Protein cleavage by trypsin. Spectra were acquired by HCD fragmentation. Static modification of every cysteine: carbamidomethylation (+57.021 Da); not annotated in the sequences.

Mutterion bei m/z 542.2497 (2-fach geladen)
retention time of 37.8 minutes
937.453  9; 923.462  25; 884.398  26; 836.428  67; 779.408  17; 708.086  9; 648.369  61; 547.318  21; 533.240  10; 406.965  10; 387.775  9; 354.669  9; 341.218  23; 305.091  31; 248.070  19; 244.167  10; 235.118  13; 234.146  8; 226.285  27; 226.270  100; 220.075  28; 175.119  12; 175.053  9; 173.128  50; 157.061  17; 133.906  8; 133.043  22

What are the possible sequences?
CSGMTSLTAR (very strong)

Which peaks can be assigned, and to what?
175.119 [y(1)], 547.318 [y(5)], 648.369 [y(6)], 779.408 [y(7)], 836.428 [y(8)], 923.462 [y(9)], 248.070 [b(2)], 305.091 [b(3)], 133.043 [a(1)], 220.075 [a(2)], 533.240 [prec-H2O^2]

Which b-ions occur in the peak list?
b2 and b3.

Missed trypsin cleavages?
Missed cleavages: none.